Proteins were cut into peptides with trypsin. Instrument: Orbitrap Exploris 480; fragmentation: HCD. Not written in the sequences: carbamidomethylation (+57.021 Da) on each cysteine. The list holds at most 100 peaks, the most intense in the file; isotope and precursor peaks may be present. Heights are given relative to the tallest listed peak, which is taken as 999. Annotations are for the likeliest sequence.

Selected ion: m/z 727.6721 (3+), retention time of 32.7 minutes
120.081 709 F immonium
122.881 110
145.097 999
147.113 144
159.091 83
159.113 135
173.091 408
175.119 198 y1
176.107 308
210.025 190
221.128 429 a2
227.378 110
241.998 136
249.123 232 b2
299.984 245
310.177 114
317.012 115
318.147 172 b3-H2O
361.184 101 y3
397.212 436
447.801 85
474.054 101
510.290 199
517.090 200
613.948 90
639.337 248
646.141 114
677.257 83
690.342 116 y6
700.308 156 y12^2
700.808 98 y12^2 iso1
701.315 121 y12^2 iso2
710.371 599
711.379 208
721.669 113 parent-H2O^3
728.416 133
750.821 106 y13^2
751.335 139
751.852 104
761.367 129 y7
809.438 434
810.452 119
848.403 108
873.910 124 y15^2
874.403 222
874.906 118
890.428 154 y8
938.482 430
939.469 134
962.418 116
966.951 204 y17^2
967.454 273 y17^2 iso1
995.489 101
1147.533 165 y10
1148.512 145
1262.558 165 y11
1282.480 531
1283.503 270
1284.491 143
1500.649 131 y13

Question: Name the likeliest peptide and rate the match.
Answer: FTSVFVTHDQEEATEVADR
Match confidence: near certain, 99%
Other candidates: none found

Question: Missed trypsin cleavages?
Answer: None present.